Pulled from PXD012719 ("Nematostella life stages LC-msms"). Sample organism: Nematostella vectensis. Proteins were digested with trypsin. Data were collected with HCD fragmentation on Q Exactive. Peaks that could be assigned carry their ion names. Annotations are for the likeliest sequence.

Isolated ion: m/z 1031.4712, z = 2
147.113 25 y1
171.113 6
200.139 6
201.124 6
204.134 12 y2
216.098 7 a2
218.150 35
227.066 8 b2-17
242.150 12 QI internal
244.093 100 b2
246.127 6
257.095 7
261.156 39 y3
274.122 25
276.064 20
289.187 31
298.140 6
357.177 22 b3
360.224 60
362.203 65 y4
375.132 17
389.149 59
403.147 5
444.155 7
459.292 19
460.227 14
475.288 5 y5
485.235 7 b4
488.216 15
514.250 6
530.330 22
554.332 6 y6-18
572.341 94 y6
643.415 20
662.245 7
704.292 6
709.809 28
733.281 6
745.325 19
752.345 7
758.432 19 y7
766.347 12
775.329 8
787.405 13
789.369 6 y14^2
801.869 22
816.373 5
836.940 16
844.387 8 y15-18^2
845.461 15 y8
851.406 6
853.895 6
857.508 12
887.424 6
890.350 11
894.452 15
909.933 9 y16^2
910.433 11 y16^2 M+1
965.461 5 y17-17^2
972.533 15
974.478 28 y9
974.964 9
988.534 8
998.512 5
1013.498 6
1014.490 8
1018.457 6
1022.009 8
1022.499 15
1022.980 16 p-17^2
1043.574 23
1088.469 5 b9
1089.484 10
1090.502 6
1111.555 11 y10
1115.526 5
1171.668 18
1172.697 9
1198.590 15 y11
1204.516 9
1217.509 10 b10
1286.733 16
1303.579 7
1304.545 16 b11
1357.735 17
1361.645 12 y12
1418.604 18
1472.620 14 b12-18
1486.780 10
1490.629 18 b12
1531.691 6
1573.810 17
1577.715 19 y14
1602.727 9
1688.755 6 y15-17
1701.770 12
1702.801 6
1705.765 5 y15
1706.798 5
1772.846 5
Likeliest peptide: DQIQSEYSHESWPITGGK
Probability correct: 90%
Formula: C90H132N24O32
Calculated mass: 2060.9439 Da
Precursor mass error: -7.8 ppm
Intensity explained: 42%
Cleavages seen: 15 of 17
Species: Nematostella vectensis
Precursor neutral mass: 2060.928 Da
Residues whose order the peaks leave open: D1-Q2, S5-E6
Probably mixed in: IC[Carbamidomethyl]DVSEADKADVDIAVAAAK [z=2] - 218.150 y2, 274.122 b2, 289.187 y3, 360.224 y4, 389.149 b3, 459.292 y5, 488.216 b4, 530.330 y6, 643.415 y7, 704.292 b6, 775.329 b7, 857.508 y9, 890.350 b8, 972.533 y10, 1018.457 b9, 1043.574 y11, 1089.484 b10, 1171.668 y12, 1204.516 b11, 1303.579 b12, 1357.735 y14, 1418.604 b13, 1486.780 y15, 1531.691 b14, 1573.810 y16, 1602.727 b15, 1772.846 b17